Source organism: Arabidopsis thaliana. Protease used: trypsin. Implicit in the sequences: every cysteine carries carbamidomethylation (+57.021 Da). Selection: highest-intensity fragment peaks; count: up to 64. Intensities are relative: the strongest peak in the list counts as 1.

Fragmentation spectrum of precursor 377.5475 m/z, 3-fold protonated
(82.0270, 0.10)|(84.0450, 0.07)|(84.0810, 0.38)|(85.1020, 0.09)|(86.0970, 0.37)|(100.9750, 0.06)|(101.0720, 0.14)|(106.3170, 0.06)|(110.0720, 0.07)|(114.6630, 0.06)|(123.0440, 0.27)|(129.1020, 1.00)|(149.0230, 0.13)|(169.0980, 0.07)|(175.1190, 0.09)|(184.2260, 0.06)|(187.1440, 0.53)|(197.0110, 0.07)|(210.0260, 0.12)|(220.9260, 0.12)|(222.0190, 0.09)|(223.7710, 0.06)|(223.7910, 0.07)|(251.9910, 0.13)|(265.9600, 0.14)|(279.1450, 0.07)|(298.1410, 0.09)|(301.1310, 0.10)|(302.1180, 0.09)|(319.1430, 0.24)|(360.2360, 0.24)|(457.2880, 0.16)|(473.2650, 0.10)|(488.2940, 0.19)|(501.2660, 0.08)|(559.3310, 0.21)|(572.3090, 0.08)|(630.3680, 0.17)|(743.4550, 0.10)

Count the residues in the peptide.
Its length is 11 residues.

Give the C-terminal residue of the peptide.
Arginine, symbol R.

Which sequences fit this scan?
GKDSLAAQGKR [0.99]

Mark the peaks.
175.1190 -> y1+, 360.2360 -> y3+, 488.2940 -> y4+, 559.3310 -> y5+, 630.3680 -> y6+, 743.4550 -> y7+, 501.2660 -> b5+, 572.3090 -> b6+, 169.0980 -> b2-NH3+, 84.0450 -> immonium Q-NH3, 84.0810 -> immonium K-NH3, 86.0970 -> immonium L/I, 101.0720 -> immonium Q

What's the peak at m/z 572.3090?
Peak m/z 572.3090 -> b6+: the first 6 residues (GKDSLA), charge 1+.